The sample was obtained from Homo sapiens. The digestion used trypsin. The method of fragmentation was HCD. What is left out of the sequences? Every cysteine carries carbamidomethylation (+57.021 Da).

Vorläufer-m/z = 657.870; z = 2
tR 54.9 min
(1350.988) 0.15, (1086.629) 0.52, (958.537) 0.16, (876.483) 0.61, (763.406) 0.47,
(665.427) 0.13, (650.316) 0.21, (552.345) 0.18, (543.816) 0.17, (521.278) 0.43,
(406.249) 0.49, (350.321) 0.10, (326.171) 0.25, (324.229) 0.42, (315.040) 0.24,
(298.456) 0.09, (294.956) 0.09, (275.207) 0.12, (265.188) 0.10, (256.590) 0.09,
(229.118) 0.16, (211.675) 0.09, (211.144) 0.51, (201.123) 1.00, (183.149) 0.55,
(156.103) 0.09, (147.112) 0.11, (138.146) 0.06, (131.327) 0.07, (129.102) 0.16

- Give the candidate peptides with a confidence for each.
  DLPLLIEN[+0.9840]MKK
Reliability: 99%
Other possibilities: none

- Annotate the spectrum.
  201.123: a2, 876.483: y7, 183.149: int(LP-CO), 1086.629: y9, 211.144: int(LP), 406.249: y3, 763.406: y6, 521.278: y4, 324.229: int(LPL), 326.171: b3, 650.316: y5, 552.345: b5, 543.816: y9++, 129.102: y1-H2O, 229.118: b2, 665.427: b6, 275.207: y2, 147.112: y1

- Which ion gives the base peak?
  m/z 201.123 is identified as a2, representing the first 2 residues (DL), charge 1+, minus CO.

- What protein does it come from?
  Anterior gradient protein 3 (AGR3, Q8TD06), residues 147 to 157.

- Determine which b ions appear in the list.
  b2, b3, b5 and b6.